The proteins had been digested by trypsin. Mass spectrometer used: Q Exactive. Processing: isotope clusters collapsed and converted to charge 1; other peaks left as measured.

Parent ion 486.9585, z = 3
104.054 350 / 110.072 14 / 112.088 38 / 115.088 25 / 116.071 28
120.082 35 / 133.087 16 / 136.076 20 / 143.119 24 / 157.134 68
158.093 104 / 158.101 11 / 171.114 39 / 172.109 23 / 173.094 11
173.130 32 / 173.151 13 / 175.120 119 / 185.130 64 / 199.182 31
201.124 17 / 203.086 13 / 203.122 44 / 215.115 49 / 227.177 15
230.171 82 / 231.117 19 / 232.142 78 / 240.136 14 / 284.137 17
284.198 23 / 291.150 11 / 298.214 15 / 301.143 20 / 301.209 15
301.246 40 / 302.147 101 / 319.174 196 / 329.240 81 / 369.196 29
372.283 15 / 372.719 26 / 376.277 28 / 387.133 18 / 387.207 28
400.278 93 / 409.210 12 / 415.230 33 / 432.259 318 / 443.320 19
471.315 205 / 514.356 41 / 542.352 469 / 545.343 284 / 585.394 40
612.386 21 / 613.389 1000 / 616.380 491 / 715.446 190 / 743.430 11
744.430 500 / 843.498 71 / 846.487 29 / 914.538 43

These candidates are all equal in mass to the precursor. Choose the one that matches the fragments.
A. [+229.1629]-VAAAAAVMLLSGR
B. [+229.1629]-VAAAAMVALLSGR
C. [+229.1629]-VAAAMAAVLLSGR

Answer: B
Matched fragment ions of the b and y series: 12 for A, 16 for B and 12 for C.

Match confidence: confident, 99%
Annotated peaks:
- 175.120: y1 +R
- 232.142: y2 +G
- 319.174: y3 +S
- 432.259: y4 +L
- 545.343: y5 +L
- 616.380: y6 +A
- 715.446: y7 +V
- 846.487: y8 +M
- 329.240: b1 +[+229.1629]-V
- 400.278: b2 +A
- 471.315: b3 +A
- 542.352: b4 +A
- 613.389: b5 +A
- 744.430: b6 +M
- 843.498: b7 +V
- 914.538: b8 +A
- 158.093: y1-NH3
- 215.115: y2-NH3
- 302.147: y3-NH3
- 415.230: y4-NH3
- 301.246: a1
- 372.283: a2
- 443.320: a3
- 514.356: a4
- 585.394: a5
- 143.119: internal VA-CO
- 157.134: internal AL-CO
- 171.114: internal VA
- 173.130: internal LS-CO
- 185.130: internal AL
- 199.182: internal LL-CO
- 201.124: internal LS
- 203.086: internal AM
- 203.122: internal MV-CO
- 227.177: internal LL
- 231.117: internal MV
- 284.198: internal VAL
- 298.214: internal ALL
- 104.054: immonium M
- 112.088: immonium R-NH3
- 230.171: cleaved tag